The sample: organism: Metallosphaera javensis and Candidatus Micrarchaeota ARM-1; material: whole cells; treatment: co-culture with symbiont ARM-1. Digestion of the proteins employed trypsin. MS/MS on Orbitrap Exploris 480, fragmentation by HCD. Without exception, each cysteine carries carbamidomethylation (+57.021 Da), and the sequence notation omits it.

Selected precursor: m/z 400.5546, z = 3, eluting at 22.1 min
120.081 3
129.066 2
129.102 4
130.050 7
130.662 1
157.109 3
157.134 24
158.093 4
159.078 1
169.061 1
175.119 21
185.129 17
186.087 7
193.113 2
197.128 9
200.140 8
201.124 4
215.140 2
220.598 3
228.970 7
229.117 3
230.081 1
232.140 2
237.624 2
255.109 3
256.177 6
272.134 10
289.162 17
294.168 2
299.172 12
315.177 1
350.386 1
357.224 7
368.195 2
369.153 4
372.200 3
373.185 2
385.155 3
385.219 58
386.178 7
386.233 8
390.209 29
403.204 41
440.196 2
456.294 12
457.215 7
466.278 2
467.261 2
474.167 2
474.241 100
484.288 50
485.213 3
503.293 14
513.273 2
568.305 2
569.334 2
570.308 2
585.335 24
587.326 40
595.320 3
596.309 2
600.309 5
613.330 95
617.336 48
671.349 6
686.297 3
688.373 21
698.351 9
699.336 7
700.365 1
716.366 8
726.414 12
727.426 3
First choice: RVEVEIANNR (99%)
Chemical formula: C49H86N18O17
Theoretical neutral mass: 1198.6418 Da
Error: +0.1 ppm
Residues whose order the peaks leave open: R1-V2
Peak identities: b2-NH3++ = 120.081 | y1-H2O = 157.109 | internal-IA-CO = 157.134 | y1-NH3 = 158.093 | y1 = 175.119 | internal-IA = 185.129 | internal-AN = 186.087 | b3++ = 193.113 | internal-VE-CO = 201.124 | internal-VE = 229.117 | y4++ = 237.624 | b2 = 256.177 | y2-NH3 = 272.134 | y2 = 289.162 | y5++ = 294.168 | internal-IAN = 299.172 | a3 = 357.224 | b3-NH3 = 368.195 | b3 = 385.219 | y3-NH3 = 386.178 | y3 = 403.204 | a4 = 456.294 | y4-NH3 = 457.215 | b4-H2O = 466.278 | b4-NH3 = 467.261 | y4 = 474.241 | b4 = 484.288 | b9++ = 513.273 | a5 = 585.335 | y5 = 587.326 | b5-H2O = 595.320 | b5-NH3 = 596.309 | b5 = 613.330 | y6-H2O = 698.351 | y6-NH3 = 699.336 | y6 = 716.366 | b6 = 726.414